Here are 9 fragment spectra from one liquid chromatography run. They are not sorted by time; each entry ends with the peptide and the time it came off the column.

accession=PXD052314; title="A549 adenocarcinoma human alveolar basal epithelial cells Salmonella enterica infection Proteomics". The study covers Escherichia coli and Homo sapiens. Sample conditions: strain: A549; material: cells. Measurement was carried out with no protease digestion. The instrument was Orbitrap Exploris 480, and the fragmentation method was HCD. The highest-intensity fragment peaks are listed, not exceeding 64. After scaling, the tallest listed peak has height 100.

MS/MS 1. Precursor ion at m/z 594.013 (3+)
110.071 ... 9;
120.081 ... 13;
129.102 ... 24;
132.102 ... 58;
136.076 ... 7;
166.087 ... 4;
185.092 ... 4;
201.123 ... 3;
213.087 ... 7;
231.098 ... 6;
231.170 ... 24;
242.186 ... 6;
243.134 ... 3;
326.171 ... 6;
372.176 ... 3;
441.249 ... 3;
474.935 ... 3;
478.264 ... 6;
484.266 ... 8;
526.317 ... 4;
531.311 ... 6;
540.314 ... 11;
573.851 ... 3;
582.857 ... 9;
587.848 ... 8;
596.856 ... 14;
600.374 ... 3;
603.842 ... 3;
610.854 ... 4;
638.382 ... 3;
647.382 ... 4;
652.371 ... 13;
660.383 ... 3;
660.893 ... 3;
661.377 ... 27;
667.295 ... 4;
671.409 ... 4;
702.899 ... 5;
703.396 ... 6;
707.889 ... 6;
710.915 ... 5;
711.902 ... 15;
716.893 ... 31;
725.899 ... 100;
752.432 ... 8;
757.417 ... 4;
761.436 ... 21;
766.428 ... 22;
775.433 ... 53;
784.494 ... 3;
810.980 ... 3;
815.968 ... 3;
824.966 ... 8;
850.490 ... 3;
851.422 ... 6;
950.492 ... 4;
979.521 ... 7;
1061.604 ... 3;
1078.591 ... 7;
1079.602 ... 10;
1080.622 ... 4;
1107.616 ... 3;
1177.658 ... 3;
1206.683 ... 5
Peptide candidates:
  ETLKKALTGHLEEVVL	99%
Assigned peaks: {"132.102": "y1 +L", "231.170": "y2 +V", "231.098": "b2 +ET", "600.374": "b5 +LKK", "671.409": "b6 +A", "784.494": "b7 +L", "540.314": "b10++ +TGH", "596.856": "b11++ +L", "661.377": "b12++ +E", "725.899": "b13++ +E", "775.433": "b14++ +V", "824.966": "b15++ +V", "213.087": "b2-H2O", "326.171": "b3-H2O", "1061.604": "b10-H2O", "531.311": "b10-H2O++", "587.848": "b11-H2O++", "652.371": "b12-H2O++", "716.893": "b13-H2O++", "766.428": "b14-H2O++", "815.968": "b15-H2O++", "242.186": "internal LK", "243.134": "internal LE", "372.176": "internal LEE", "110.071": "immonium H"}
tR = 57.6 min

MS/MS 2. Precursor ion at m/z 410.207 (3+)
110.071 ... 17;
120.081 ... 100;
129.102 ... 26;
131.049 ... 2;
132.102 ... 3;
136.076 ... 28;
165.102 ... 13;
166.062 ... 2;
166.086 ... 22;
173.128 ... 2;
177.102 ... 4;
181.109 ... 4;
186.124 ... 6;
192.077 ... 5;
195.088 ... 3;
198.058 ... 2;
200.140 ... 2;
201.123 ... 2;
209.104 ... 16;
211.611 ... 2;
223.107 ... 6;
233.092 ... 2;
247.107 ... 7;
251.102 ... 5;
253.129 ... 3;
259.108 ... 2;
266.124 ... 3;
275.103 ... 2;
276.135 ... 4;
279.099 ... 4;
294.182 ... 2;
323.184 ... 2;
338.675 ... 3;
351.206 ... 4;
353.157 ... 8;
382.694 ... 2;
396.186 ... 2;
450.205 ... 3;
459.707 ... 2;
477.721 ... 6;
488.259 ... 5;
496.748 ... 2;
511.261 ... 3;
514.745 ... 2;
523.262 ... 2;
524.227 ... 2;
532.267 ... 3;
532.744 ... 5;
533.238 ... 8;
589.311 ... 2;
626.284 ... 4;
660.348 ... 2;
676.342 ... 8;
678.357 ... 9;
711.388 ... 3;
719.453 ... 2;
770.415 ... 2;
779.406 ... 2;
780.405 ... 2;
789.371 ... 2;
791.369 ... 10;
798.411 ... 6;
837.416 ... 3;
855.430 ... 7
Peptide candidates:
  AHGSPTGRIEGF	99%
Assigned peaks: {"166.086": "y1 +F", "223.107": "y2 +G", "678.357": "y6", "779.406": "y7 +T", "209.104": "b2 +AH", "266.124": "b3 +G", "353.157": "b4 +S", "276.135": "b6++ +PT", "382.694": "b8++ +GR", "532.267": "b11++ +IEG", "660.348": "y6-H2O", "523.262": "b11-H2O++", "181.109": "a2", "195.088": "internal HG", "110.071": "immonium H", "120.081": "immonium F"}
Likely co-fragmented peptide: FQYDSTHGKF, charge 3, m/z 410.52; its peaks: y2 294.182, y3 351.206, y4 488.259, y5 589.311, y6 676.342, y7 791.369
tR = 33.6 min

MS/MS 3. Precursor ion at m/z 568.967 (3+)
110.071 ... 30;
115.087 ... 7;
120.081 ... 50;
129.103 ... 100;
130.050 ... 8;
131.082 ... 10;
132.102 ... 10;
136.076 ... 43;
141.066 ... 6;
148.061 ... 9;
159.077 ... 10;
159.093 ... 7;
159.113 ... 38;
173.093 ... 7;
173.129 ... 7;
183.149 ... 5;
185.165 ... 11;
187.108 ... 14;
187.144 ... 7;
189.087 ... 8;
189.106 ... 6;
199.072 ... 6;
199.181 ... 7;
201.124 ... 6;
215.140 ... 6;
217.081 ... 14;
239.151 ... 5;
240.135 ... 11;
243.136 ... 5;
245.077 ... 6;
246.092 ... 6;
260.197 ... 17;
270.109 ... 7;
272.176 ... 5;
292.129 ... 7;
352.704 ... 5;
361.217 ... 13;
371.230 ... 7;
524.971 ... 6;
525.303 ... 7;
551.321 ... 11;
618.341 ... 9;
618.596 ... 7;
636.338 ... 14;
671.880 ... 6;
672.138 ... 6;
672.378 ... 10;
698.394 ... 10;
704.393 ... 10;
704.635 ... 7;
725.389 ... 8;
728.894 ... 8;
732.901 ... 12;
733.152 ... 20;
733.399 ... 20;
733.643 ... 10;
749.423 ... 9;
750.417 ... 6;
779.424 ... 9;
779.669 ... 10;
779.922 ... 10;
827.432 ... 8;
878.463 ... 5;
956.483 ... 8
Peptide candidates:
  KKYSEIEEFYQKL	99%
Assigned peaks: {"132.102": "y1 +L", "260.197": "y2 +K", "551.321": "y4 +YQ", "698.394": "y5 +F", "827.432": "y6 +E", "956.483": "y7 +E", "129.103": "b2++ +KK", "636.338": "b5 +YSE", "749.423": "b6 +I", "878.463": "b7 +E", "371.230": "y3-NH3", "120.081": "immonium F", "136.076": "immonium Y"}
tR = 55.2 min

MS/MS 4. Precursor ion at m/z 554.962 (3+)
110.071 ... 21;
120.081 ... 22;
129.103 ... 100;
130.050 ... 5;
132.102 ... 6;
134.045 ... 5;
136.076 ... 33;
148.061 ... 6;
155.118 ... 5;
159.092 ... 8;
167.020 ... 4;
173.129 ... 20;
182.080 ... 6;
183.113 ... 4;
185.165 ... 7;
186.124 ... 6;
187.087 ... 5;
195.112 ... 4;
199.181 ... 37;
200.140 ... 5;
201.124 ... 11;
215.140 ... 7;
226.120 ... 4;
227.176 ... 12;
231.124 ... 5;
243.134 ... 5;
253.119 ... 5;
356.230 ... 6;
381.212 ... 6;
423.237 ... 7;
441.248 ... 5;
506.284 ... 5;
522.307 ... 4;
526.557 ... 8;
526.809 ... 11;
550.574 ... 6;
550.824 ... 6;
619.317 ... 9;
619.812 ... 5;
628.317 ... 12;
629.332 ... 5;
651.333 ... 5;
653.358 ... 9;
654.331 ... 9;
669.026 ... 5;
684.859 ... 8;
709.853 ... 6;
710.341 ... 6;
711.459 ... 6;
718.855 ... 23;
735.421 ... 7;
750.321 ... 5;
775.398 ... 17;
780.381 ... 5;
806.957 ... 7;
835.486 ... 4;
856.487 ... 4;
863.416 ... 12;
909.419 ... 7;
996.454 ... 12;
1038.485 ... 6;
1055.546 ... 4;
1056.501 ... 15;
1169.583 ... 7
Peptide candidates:
  ILEDEEVRQGLKAY	99%
Assigned peaks: {"182.080": "y1 +Y", "253.119": "y2 +A", "381.212": "y3 +K", "835.486": "y7", "654.331": "y11++", "718.855": "y12++ +E", "775.398": "y13++ +L", "227.176": "b2 +IL", "1169.583": "b10", "709.853": "y12-H2O++", "710.341": "y12-NH3++", "199.181": "a2", "136.076": "immonium Y"}
tR = 46.1 min

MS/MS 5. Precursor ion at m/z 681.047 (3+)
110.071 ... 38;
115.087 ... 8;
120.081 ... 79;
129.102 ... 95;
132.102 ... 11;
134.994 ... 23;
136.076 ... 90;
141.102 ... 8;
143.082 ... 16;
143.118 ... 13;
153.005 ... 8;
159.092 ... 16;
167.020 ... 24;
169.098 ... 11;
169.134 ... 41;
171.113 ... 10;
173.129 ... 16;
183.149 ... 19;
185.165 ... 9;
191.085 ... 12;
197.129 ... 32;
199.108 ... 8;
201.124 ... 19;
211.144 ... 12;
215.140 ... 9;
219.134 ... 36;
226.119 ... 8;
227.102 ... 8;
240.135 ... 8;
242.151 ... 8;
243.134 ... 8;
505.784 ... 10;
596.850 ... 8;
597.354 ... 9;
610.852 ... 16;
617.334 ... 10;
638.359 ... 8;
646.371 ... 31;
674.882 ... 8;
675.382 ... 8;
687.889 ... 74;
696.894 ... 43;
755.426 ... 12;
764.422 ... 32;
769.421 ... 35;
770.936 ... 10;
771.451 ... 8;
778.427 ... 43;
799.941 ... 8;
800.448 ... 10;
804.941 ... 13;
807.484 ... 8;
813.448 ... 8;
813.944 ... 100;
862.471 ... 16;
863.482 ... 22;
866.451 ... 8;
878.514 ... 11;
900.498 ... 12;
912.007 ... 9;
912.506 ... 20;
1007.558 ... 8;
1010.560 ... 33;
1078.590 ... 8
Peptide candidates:
  VPYPRIHFPLATYAPVIS	99%
Assigned peaks: {"219.134": "y2 +IS", "197.129": "b2 +VP", "863.482": "b7", "1010.560": "b8 +F", "505.784": "b8++", "610.852": "b10++ +PL", "646.371": "b11++ +A", "696.894": "b12++ +T", "778.427": "b13++ +Y", "813.944": "b14++ +A", "862.471": "b15++ +P", "912.007": "b16++ +V", "201.124": "y2-H2O", "687.889": "b12-H2O++", "769.421": "b13-H2O++", "804.941": "b14-H2O++", "169.134": "a2", "141.102": "internal AP-CO", "169.098": "internal AP", "183.149": "internal PL-CO", "211.144": "internal PL", "617.334": "internal PLATYA", "764.422": "internal PYPRIH", "110.071": "immonium H", "120.081": "immonium F", "136.076": "immonium Y", "912.506": "b16++ M+1"}
tR = 80.5 min

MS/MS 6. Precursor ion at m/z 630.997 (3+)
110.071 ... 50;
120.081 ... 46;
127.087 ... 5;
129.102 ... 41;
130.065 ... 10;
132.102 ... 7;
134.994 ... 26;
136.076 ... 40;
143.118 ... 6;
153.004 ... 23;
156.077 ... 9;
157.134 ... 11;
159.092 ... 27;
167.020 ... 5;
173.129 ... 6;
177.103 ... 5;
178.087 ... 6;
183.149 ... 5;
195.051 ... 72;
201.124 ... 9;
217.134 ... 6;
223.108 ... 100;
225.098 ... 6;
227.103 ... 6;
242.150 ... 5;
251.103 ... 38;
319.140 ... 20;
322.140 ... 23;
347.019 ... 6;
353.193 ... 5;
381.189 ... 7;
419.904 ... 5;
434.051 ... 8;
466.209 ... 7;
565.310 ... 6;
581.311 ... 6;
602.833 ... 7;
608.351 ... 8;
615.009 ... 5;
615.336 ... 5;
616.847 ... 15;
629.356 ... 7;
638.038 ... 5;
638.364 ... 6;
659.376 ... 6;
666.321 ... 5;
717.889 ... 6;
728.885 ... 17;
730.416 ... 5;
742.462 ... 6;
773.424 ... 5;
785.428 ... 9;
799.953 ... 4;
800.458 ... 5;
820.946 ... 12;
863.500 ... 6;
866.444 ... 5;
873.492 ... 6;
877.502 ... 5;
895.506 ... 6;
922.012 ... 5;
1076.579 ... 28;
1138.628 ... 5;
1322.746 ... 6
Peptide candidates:
  SYAIGVSHPLSISIFHY	99%
Assigned peaks: {"319.140": "y2 +HY", "466.209": "y3 +F", "666.321": "y5 +SI", "866.444": "y7 +SI", "1076.579": "y9 +PL", "728.885": "y13++", "785.428": "y14++ +I", "820.946": "y15++ +A", "251.103": "b2 +SY", "322.140": "b3 +A", "223.108": "a2", "173.129": "internal LS-CO", "201.124": "internal LS", "225.098": "internal SH", "242.150": "internal AIG", "381.189": "internal GVSH", "110.071": "immonium H", "120.081": "immonium F", "136.076": "immonium Y"}
tR = 76.5 min

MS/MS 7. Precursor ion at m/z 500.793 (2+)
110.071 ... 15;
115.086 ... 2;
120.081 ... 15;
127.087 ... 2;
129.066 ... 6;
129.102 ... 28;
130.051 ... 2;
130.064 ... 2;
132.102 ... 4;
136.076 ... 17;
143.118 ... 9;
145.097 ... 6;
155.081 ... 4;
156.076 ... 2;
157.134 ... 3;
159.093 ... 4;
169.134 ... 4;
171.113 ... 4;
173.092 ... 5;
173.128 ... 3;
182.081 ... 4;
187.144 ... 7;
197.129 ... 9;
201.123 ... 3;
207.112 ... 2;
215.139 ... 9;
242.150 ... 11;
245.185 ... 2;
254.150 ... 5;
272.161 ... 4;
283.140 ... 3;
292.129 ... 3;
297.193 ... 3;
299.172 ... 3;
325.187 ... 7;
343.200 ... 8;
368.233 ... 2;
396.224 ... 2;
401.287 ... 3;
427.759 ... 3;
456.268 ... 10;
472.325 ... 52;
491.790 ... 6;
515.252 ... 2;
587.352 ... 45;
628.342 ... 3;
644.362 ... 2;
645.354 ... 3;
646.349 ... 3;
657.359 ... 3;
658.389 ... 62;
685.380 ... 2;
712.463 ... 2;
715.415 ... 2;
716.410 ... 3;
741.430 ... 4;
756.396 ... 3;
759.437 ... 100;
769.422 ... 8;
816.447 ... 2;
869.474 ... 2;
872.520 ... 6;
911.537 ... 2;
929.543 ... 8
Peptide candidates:
  AGLTADARLL	99%
Assigned peaks: {"132.102": "y1 +L", "245.185": "y2 +L", "401.287": "y3 +R", "472.325": "y4 +A", "587.352": "y5 +D", "658.389": "y6 +A", "759.437": "y7 +T", "872.520": "y8 +L", "929.543": "y9 +G", "129.066": "b2 +AG", "242.150": "b3 +L", "343.200": "b4 +T", "756.396": "b8", "741.430": "y7-H2O", "427.759": "y8-H2O++", "911.537": "y9-H2O", "456.268": "y9-H2O++", "325.187": "b4-H2O", "396.224": "b5-H2O", "491.790": "prec-H2O++", "143.118": "internal GL-CO", "145.097": "internal TA-CO", "155.081": "internal TA-H2O", "171.113": "internal GL", "173.092": "internal TA", "187.144": "internal LT-CO", "197.129": "internal LT-H2O", "215.139": "internal LT", "254.150": "internal GLT-H2O", "272.161": "internal GLT"}
tR = 53.9 min

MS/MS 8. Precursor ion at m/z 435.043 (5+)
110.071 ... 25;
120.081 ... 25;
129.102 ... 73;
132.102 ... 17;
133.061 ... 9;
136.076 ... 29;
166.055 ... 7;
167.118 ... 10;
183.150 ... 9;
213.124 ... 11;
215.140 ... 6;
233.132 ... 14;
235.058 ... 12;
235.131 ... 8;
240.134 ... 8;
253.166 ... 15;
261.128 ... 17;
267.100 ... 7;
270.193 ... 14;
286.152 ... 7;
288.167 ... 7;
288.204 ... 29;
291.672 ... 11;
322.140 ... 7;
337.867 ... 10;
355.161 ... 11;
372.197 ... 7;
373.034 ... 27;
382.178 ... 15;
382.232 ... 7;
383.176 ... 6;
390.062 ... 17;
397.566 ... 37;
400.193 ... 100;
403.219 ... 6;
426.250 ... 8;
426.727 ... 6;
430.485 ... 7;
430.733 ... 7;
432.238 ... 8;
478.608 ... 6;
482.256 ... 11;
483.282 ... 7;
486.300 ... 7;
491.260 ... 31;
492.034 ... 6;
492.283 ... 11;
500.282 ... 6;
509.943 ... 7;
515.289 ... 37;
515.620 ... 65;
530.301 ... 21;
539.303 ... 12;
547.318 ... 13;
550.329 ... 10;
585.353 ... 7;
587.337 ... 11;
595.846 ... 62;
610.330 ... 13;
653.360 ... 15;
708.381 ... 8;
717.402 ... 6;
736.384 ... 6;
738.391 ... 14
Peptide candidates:
  ERNPLQKDPQYRRKVML	99%
Assigned peaks: {"132.102": "y1 +L", "547.318": "y8++", "595.846": "y9++ +P", "397.566": "y9+++", "653.360": "y10++ +D", "717.402": "y11++ +K", "478.608": "y11+++", "286.152": "b2 +ER", "400.193": "b3 +N", "610.330": "b5 +PL", "738.391": "b6 +Q", "491.260": "b8++ +KD", "587.337": "y9-NH3++", "482.256": "b8-H2O++", "372.197": "a3", "136.076": "immonium Y"}
tR = 31.2 min

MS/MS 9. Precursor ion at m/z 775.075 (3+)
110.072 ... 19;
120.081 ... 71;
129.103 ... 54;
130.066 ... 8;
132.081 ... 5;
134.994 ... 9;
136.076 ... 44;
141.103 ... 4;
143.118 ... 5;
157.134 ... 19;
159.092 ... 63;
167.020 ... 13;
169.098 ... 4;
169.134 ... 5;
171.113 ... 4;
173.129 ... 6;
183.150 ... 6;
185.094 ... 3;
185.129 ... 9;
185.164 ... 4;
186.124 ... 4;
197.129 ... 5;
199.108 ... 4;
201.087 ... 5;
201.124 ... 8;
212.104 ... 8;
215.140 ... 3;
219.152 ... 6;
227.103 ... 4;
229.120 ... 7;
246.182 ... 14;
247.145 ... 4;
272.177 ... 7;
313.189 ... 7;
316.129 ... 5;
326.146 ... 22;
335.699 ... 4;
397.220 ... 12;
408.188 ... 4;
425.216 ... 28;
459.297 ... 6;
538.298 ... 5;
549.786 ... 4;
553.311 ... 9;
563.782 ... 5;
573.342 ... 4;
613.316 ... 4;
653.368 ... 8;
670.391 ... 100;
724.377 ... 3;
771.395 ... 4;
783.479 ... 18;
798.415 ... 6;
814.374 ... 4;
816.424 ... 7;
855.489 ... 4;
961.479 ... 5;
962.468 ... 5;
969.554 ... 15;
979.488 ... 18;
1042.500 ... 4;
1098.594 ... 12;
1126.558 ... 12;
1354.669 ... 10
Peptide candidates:
  AIQSKNSSYFVEWIPNNVKV	99%
Assigned peaks: {"246.182": "y2 +KV", "173.129": "y3++ +V", "459.297": "y4 +N", "573.342": "y5 +N", "670.391": "y6 +P", "335.699": "y6++", "783.479": "y7 +I", "969.554": "y8 +W", "1098.594": "y9 +E", "185.129": "b2 +AI", "313.189": "b3 +Q", "816.424": "b8", "979.488": "b9 +Y", "1126.558": "b10 +F", "563.782": "b10++", "613.316": "b11++ +V", "1354.669": "b12 +E", "653.368": "y6-NH3", "798.415": "b8-H2O", "961.479": "b9-H2O", "962.468": "b9-NH3", "157.134": "a2", "201.124": "internal VE-CO", "212.104": "internal PN", "219.152": "internal FV-CO", "229.120": "internal VE", "247.145": "internal FV", "316.129": "internal EW", "326.146": "internal PNN", "425.216": "internal PNNV", "553.311": "internal PNNVK", "120.081": "immonium F", "136.076": "immonium Y", "159.092": "immonium W"}
tR = 73.8 min